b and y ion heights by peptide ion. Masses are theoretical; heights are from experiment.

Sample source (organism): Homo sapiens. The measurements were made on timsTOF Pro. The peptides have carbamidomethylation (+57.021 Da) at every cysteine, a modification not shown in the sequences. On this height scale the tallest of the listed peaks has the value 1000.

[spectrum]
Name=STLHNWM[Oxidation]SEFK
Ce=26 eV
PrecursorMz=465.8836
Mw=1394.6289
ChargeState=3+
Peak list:
294.1812 / 1000 y2
510.2558 / 784 y4
547.7398 / 864 y8^2
553.2729 / 659 b5
604.2819 / 886 y9^2
657.2913 / 545 y5
739.3522 / 580 b6
843.3705 / 784 y6
957.4135 / 625 y7

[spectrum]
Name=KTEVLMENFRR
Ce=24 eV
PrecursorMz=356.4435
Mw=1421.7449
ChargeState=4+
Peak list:
359.1925 / 568 b3
361.1906 / 510 y5^2
426.7109 / 1000 y6^2
458.2609 / 209 b4
483.2529 / 515 y7^2
592.3314 / 340 y4
721.3740 / 306 y5
852.4145 / 311 y6

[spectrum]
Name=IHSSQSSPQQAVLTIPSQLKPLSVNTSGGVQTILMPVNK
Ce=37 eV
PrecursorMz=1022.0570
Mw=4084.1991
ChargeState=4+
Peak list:
425.2143 / 352 b4
457.2769 / 1000 y4
458.2702 / 498 y8^2
522.2995 / 568 y9^2
540.7571 / 432 b10^2
553.2729 / 266 b5
571.8337 / 357 y10^2
576.2756 / 804 b11^2
588.3174 / 281 y5
600.3445 / 362 y11^2
625.8098 / 633 b12^2
640.3049 / 372 b6
682.3519 / 352 b13^2
701.4014 / 397 y6
722.8951 / 397 y14^2
727.3369 / 206 b7
732.8757 / 573 b14^2
789.4177 / 658 b15^2
814.4855 / 241 y7
837.9441 / 347 b16^2
881.4601 / 206 b17^2
915.5332 / 286 y8
952.4483 / 261 b9
1002.0314 / 307 b19^2
1043.5918 / 332 y9
1080.5068 / 372 b10
1151.5439 / 116 b11
1199.6816 / 216 y11
1206.1699 / 312 y23^2
1250.6124 / 111 b12
1254.6963 / 357 y24^2
1256.7031 / 292 y12
1363.6964 / 50 b13

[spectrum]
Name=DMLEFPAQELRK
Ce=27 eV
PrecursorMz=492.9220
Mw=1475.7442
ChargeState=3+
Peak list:
247.0747 / 500 b2
421.2481 / 745 y7^2
615.8457 / 88 y10^2
673.3992 / 539 y5
744.4363 / 608 y6
841.4890 / 274 y7
988.5574 / 422 y8
1117.6000 / 1000 y9

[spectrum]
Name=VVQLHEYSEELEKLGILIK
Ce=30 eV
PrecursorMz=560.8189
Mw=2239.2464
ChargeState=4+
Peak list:
373.2809 / 698 y3
457.3077 / 783 y8^2
486.3650 / 357 y4
543.3865 / 426 y5
577.3456 / 542 b5
656.4705 / 582 y6
686.4083 / 496 y12^2
767.9400 / 791 y13^2
784.5655 / 357 y7
832.4613 / 1000 y14^2
869.4516 / 574 b7
877.9516 / 612 b15^2
900.9907 / 395 y15^2
913.6081 / 372 y8
1026.6921 / 706 y9

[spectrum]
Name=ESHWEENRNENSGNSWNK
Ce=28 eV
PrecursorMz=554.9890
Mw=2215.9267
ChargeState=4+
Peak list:
354.1408 / 462 b3
447.2350 / 1000 y3
534.2671 / 679 y4
540.2201 / 566 b4
591.7498 / 812 b9^2
648.3100 / 764 y5
653.3002 / 462 y11^2
656.2711 / 387 b10^2
669.2627 / 547 b5
705.3315 / 642 y6
713.2925 / 377 b11^2
785.3193 / 708 b13^2
792.3635 / 773 y7
842.3408 / 887 b14^2
906.4064 / 387 y8

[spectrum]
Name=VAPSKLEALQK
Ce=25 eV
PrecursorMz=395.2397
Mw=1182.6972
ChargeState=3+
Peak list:
388.2554 / 258 y3
458.7767 / 676 y8^2
459.2926 / 467 y4
507.3031 / 1000 y9^2
588.3351 / 173 y5
596.3766 / 267 b6
701.4192 / 324 y6
796.4564 / 271 b8
829.5142 / 178 y7
916.5462 / 187 y8

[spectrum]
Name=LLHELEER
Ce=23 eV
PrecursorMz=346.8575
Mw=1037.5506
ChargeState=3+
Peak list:
304.1616 / 884 y2
364.2343 / 486 b3
406.6985 / 1000 y6^2
433.2041 / 312 y3
463.2405 / 812 y7^2
493.2769 / 326 b4
546.2882 / 645 y4
675.3308 / 855 y5
812.3897 / 246 y6